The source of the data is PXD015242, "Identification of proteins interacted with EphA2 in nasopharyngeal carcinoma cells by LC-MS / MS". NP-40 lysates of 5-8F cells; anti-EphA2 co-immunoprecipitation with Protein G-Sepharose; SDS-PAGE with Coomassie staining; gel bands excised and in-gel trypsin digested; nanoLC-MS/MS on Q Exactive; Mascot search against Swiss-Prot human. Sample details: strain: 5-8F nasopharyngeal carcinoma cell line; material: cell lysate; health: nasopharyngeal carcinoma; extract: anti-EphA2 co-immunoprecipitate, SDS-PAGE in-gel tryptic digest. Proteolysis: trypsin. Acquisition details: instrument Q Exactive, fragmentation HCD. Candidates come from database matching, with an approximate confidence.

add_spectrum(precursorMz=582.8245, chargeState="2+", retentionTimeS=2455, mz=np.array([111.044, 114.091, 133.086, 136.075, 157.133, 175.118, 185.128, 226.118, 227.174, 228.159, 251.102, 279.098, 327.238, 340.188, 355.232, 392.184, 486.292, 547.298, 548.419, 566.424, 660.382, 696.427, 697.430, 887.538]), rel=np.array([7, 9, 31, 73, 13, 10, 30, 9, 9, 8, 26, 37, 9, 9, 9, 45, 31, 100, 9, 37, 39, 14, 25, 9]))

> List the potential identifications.
YDLLIPQFR, probability 0.99

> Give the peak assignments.
175.118 y1, 547.298 y4, 660.382 y5, 279.098 b2, 392.184 b3, 251.102 a2, 226.118 internal-PQ, 227.174 internal-LL, 136.075 imm Y